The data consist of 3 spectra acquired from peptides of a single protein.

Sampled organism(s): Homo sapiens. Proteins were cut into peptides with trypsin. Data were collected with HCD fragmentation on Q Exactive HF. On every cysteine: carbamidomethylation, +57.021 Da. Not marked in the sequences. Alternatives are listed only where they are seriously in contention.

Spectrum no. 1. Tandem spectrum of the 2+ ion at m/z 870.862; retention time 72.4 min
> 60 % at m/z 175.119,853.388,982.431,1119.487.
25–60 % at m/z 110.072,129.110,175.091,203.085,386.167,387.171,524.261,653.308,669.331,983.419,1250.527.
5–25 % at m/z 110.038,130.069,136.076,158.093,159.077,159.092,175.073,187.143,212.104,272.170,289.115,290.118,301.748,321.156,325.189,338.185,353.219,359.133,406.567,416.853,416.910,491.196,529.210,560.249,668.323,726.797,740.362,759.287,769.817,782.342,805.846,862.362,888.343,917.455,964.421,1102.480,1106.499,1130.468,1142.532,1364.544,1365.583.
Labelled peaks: y1 +R (175.119), y2 +Y (338.185), y3 +W (524.261), y4 +E (653.308), y5 +E (782.342), y6 +A (853.388), y7 +E (982.431), y8 +H (1119.487), y8 2+ (560.249), y9 +M (1250.527), y10 +N (1364.544), y12 2+ +SS (769.817), b2 +MA (203.085), b3 +S (290.118), b5 +SN (491.196), b7 +MH (759.287), b8 +E (888.343), y1-NH3 (158.093), y2-NH3 (321.156), y7-H2O (964.421), y8-NH3 (1102.480), b4-H2O (359.133), a2 (175.091), p-NH3 2+ (862.362), AS internal (159.077), SS internal (175.073), SSN internal (289.115), imm. H (110.072), imm. Y (136.076), imm. W (159.092)
Sequence: MASSNMHEAEEWYR
How sure: 0.99
Could also be: none

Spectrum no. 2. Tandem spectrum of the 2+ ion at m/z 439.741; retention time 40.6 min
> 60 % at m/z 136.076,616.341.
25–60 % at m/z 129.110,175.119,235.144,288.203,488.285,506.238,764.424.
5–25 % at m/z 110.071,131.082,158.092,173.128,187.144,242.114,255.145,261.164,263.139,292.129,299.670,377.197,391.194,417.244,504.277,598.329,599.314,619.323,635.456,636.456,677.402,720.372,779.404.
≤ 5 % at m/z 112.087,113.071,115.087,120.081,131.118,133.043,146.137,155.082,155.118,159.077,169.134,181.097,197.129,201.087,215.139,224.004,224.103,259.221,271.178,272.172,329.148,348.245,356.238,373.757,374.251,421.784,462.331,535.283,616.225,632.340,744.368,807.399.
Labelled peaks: y1 +R (175.119), y2 +L (288.203), y3 +E (417.244), y4 +A (488.285), y5 +Q (616.341), y6 +Y (779.404), b2 +VY (263.139), b3 +Q (391.194), y1-NH3 (158.092), y2-NH3 (271.178), y5-H2O (598.329), y5-NH3 (599.314), y5-H2O 2+ (299.670), a2 (235.144), AE internal (201.087), YQ internal (292.129), QAE internal (329.148), imm. R-NH3 (112.087), imm. Y (136.076)
Sequence: VYQAELR
How sure: 0.99
Could also be: none

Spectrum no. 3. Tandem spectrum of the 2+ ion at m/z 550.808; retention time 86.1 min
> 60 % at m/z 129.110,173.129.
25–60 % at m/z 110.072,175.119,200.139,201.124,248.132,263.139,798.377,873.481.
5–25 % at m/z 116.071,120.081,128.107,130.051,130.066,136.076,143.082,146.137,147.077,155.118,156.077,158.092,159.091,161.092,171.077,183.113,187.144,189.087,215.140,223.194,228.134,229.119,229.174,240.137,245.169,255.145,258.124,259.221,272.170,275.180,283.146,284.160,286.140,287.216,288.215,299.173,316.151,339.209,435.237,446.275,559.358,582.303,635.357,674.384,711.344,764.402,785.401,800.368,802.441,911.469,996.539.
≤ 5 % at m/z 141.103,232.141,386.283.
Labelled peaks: y1 +R (175.119), y4 +ATV (446.275), y5 +L (559.358), y6 +D (674.384), y7 +Q (802.441), y8 +A (873.481), b2 +NL (228.134), b3 +A (299.173), y1-NH3 (158.092), a2 (200.139)
Sequence: NLAQDLATVR
How sure: 0.99
Could also be: none

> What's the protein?
Glial fibrillary acidic protein (GFAP, P14136).

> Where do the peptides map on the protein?
VYQAELR (115-121), NLAQDLATVR (143-152), MASSNMHEAEEWYR (245-258).

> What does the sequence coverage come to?
Residue count: 31 covered of 432 total (7%).